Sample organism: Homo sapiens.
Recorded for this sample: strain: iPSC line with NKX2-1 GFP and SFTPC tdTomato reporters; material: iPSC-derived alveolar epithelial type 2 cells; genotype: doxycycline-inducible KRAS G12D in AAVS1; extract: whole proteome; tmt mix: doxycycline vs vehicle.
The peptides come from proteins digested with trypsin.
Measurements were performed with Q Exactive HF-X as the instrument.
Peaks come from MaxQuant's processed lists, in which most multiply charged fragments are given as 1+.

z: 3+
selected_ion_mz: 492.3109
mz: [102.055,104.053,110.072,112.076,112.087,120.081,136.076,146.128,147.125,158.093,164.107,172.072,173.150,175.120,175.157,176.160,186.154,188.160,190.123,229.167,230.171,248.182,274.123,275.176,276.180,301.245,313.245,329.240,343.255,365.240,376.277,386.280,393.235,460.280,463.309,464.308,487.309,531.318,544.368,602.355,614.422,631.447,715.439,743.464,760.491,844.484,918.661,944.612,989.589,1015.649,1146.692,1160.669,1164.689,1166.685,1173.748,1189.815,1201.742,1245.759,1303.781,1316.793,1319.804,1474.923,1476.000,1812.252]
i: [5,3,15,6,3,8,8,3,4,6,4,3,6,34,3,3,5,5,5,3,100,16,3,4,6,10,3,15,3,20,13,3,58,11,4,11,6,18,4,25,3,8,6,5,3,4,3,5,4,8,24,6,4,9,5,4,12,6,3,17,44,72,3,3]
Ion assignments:
| m/z | ion |
|---|---|
| 102.06 | imm. E |
| 104.05 | imm. M |
| 112.09 | imm. R-NH3 |
| 158.09 | y1-NH3 |
| 175.12 | y1 |
| 230.17 | intact tag |
| 274.12 | int(MAA) |
| 301.25 | a1 |
| 329.24 | b1 |
| 460.28 | b2 |
| 531.32 | b3 |
| 602.36 | b4 |
| 614.42 | y3-NH3 |
| 631.45 | y3 |
| 715.44 | b5 |
| 743.46 | y4-NH3 |
| 760.49 | y4 |
| 844.48 | b6 |
| 944.61 | y6 |
| 1015.65 | y7 |
| 1146.69 | y8 |
| 1173.75 | a7 |
| 1201.74 | b7 |
| 1474.92 | precursor |
Call: [TMT6plex]-VMAAIEK[TMT6plex]VR (near certain)
Modifications: a TMT 6/10/11-plex tag on the N-terminus and a TMT 6/10/11-plex tag on K7
Molecular formula: C60[13C]8H121N15[15N]2O16S
Theoretical neutral mass: 1473.9107 Da
Intensity explained: 54%
Cleavages seen: 8 of 8
Residues whose order the peaks leave open: none